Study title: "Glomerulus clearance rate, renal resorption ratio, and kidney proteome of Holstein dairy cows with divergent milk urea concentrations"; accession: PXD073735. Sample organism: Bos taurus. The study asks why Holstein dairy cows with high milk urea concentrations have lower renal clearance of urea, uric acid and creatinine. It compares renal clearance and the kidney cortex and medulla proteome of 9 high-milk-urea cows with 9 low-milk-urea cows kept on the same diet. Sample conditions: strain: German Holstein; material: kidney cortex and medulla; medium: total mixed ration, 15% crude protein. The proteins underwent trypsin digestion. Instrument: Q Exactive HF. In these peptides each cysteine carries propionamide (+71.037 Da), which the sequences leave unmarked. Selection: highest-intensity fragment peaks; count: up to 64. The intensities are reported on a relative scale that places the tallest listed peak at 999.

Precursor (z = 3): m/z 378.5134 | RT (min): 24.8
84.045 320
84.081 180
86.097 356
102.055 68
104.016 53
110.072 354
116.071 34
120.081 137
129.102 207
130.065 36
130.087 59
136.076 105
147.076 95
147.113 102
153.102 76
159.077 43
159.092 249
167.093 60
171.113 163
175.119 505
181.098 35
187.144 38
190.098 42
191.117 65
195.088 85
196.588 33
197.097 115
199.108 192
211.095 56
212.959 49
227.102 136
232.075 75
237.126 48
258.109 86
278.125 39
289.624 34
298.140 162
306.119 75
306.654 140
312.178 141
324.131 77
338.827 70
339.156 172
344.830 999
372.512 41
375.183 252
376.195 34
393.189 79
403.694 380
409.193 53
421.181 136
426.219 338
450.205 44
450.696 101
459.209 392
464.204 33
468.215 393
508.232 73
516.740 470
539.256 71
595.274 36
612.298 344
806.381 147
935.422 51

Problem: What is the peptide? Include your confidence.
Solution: TPEGHWNHR - 99%

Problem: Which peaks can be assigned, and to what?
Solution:
- 84.045: imm. E-H2O
- 102.055: imm. E
- 110.072: imm. H
- 159.092: imm. W
- 167.093: internal-GH-CO
- 171.113: a2+
- 175.119: y1+
- 181.098: b2-H2O+
- 195.088: internal-GH
- 199.108: b2+
- 227.102: internal-PE
- 298.140: y4-NH3++
- 306.119: internal-EGH-H2O
- 306.654: y4++
- 312.178: y2+
- 324.131: internal-EGH
- 344.830: y8+++
- 372.512: p-H2O+++
- 375.183: y5++
- 403.694: y6++
- 409.193: y3-NH3+
- 421.181: internal-PEGH
- 426.219: y3+
- 459.209: y7-H2O++
- 468.215: y7++
- 508.232: y8-NH3++
- 516.740: y8++
- 595.274: y4-NH3+
- 612.298: y4+
- 806.381: y6+
- 935.422: y7+